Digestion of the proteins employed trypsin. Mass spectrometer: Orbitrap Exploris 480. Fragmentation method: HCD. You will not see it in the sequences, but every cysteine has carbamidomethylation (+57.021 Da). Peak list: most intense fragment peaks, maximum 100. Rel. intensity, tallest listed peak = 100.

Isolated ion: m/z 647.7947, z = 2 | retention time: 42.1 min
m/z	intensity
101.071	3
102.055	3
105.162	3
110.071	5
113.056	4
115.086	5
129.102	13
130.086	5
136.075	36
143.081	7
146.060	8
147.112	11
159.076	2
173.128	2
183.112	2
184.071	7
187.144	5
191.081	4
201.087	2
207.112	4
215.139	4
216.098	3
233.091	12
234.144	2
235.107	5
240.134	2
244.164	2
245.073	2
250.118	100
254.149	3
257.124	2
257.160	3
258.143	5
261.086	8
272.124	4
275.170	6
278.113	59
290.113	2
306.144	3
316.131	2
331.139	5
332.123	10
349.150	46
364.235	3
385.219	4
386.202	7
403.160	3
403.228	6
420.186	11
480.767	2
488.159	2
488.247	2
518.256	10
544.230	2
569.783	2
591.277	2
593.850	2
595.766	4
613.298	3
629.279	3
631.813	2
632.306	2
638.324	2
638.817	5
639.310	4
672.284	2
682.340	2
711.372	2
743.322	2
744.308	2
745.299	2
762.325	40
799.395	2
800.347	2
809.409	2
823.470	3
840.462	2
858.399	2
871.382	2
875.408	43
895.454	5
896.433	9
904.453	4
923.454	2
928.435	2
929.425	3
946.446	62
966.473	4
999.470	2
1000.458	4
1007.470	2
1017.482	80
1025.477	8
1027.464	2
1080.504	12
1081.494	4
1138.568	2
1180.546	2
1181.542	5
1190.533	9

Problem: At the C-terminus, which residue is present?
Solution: Lysine [K].

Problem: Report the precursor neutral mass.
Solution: 1293.575 Da; that is (m/z − 1.00728) times 2.

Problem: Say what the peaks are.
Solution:
  147.112 y1 +K
  275.170 y2 +Q
  403.228 y3 +Q
  518.256 y4 +D
  762.325 y6 +DE
  875.408 y7 +L
  946.446 y8 +A
  1017.482 y9 +A
  1180.546 y10 +Y
  278.113 b2 +NY
  349.150 b3 +A
  420.186 b4 +A
  129.102 y1-H2O
  130.086 y1-NH3
  257.160 y2-H2O
  258.143 y2-NH3
  385.219 y3-H2O
  386.202 y3-NH3
  744.308 y6-H2O
  745.299 y6-NH3
  928.435 y8-H2O
  929.425 y8-NH3
  999.470 y9-H2O
  1000.458 y9-NH3
  261.086 b2-NH3
  331.139 b3-H2O
  332.123 b3-NH3
  403.160 b4-NH3
  250.118 a2
  115.086 internal AA-CO
  143.081 internal AA
  207.112 internal YA-CO
  235.107 internal YA
  257.124 internal QQ
  306.144 internal YAA
  488.159 internal DEDQ
  101.071 Imm-Q
  102.055 Imm-E
  136.075 Imm-Y

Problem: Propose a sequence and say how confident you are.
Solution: {"NYAALDEDQQK": "probable"}

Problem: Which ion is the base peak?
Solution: It is a2 at m/z 250.118: the first 2 residues (NY), charge 1+, minus CO.

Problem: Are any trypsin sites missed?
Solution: It has none.

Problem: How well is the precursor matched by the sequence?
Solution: The theoretical value, m/z 647.7991, yields a relative error of -6.8 ppm.

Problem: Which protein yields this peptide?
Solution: Biopolymer transport protein ExbD/TolR (BILFYP9_00500, A0A6N2R9P6, Bacteroides intestinalis), residues 165 to 175; number of other genes with the same peptide: 2.